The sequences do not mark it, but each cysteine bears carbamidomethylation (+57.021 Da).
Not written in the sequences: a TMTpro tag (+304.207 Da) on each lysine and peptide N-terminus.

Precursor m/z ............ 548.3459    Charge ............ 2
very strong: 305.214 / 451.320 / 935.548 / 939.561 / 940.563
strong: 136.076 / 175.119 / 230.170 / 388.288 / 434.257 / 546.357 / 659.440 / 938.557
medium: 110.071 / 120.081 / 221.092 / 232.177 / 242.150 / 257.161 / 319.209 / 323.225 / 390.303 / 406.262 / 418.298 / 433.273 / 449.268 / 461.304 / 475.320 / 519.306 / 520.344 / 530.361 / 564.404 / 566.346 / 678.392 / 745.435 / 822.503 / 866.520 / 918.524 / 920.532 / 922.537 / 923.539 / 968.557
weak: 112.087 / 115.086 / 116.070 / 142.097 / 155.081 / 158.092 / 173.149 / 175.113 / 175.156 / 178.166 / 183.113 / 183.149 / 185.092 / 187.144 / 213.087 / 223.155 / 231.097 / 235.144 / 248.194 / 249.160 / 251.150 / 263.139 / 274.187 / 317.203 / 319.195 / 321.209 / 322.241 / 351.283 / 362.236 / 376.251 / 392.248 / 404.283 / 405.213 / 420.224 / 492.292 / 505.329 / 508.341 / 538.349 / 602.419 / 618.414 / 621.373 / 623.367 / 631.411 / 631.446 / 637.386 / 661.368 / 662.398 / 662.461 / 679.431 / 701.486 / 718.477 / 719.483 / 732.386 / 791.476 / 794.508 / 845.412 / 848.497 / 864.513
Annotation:
mz,ion
112.087,imm(R-NH3)
136.076,imm(Y)
158.092,y1-NH3
175.119,y1
257.161,y2-NH3
274.187,y2
305.214,whole tag
390.303,a1
418.298,b1
420.224,y3-NH3
475.320,b2
546.357,b3
621.373,y5
631.446,a4
659.440,b4
661.368,y6-NH3
678.392,y6
794.508,a5
822.503,b5
Peptide: IGALYVR
Match probability: 0.98
PTMs: only the fixed ones; Molecular formula: C45[13C]7H87N11[15N]2O12; Intensity explained: 25%; Cleavages seen: 6 of 6; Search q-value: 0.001; Species: Mus musculus; Residues the ladder does not order: none

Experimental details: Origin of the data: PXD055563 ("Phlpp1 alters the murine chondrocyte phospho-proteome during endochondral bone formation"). The sample comes from Mus musculus. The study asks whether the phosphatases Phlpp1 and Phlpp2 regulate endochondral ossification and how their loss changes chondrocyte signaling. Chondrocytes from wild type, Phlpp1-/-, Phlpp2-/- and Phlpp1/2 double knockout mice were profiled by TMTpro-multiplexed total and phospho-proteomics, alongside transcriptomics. Sample details: material: chondrocytes; extract: total protein (unenriched); fraction: 04. Digestion of the proteins employed trypsin. Which instrument? Orbitrap Fusion Lumos.